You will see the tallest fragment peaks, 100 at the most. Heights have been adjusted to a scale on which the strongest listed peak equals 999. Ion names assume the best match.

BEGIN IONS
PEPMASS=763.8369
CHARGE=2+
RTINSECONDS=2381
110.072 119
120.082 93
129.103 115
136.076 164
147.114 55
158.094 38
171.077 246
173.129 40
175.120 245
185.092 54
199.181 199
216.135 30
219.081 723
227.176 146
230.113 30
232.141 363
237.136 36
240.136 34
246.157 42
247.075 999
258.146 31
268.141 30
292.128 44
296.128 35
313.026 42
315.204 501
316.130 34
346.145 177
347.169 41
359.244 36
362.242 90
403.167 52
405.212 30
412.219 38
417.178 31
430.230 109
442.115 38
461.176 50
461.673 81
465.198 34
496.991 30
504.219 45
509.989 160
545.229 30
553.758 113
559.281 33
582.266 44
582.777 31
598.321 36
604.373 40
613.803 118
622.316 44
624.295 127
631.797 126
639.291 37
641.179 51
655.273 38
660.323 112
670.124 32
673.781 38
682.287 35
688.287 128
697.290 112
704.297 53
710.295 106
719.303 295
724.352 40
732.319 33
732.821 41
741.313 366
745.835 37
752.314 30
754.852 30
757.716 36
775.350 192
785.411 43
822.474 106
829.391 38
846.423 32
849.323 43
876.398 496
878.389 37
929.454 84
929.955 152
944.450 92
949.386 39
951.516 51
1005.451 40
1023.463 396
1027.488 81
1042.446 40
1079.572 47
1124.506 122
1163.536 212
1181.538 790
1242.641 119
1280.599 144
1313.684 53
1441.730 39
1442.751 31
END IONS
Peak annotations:
m/z 120.08: Imm-F
m/z 129.10: y(1)-H2O
m/z 147.11: y(1)
m/z 219.08: a(2)
m/z 240.14: int. VGT-H2O
m/z 247.08: b(2)
m/z 258.15: int. VGT
m/z 315.20: y(3)
m/z 346.15: b(3)
m/z 403.17: b(4)
m/z 405.21: int. VGTF
m/z 412.22: y(4)-H2O
m/z 430.23: y(4)
m/z 465.20: int. TFTD
m/z 504.22: b(5)
m/z 553.76: y(10)-H2O^2+
m/z 559.28: y(5)
m/z 582.27: y(11)-H2O^2+
m/z 631.80: y(12)-H2O^2+
m/z 660.32: y(6)
m/z 775.35: y(7)
m/z 876.40: y(8)
m/z 1005.45: y(9)-H2O
m/z 1023.46: y(9)
m/z 1124.51: y(10)
m/z 1163.54: y(11)-H2O
m/z 1181.54: y(11)
m/z 1280.60: y(12)
Call: DMVGTFTDTEDPAK, probability 99%
Mods: none
Mass error: -0.9 ppm
Source protein: Retinol-binding protein 4 (RBP4, P02753)
Position in protein: 90-103
Observed mass: 1525.659 Da

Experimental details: Species sampled: Homo sapiens. Ion dissociation was performed by HCD.